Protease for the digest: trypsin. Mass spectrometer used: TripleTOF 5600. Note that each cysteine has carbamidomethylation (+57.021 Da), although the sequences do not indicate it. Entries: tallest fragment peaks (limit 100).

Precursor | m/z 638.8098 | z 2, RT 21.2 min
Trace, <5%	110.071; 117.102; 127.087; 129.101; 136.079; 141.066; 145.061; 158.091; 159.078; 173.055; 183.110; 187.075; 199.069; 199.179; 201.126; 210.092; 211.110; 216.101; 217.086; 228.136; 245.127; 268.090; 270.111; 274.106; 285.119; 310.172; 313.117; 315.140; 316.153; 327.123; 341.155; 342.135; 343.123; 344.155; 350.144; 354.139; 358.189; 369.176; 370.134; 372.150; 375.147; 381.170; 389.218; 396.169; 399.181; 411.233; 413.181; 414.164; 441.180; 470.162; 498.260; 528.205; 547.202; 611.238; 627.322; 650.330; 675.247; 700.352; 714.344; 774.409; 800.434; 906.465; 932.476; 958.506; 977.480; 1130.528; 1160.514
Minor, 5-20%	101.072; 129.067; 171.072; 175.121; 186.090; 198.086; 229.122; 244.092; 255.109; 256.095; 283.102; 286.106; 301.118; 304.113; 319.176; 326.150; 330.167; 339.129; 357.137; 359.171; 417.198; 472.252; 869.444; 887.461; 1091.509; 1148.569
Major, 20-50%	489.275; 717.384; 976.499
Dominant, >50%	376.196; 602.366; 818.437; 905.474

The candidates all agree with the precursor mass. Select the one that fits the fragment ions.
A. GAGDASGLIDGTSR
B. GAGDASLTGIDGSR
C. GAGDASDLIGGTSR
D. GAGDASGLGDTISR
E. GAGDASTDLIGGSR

E, that is, GAGDASTDLIGGSR.

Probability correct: 0.99
Peak assignments:
y9 905.474
y6 602.366
y8 818.437
y4 376.196
y10 976.499
y7 717.384
y5 489.275
y12 1148.569
internal-AGD 244.092
b2 129.067
y4-NH3 359.171
b4 301.118
internal-STD-H2O 286.106
b4-H2O 283.102
y9-H2O 887.461
y3 319.176
internal-STD 304.113
internal-STDL 417.198
b3 186.090
internal-TDL 330.167
a2 101.072
y1 175.121
internal-DAS-H2O 256.095
y5-NH3 472.252
y8-H2O 800.434
b5-H2O 354.139
y2-NH3 245.127
internal-GS 145.061
internal-IGG 228.136
b5 372.150
y4-H2O 358.189
y7-NH3 700.352
internal-AS-H2O 141.066
internal-AS 159.078
b6-H2O 441.180
a3 158.091
internal-DAS 274.106
b8 675.247
y10-H2O 958.506
y12-H2O 1130.528
internal-GD 173.055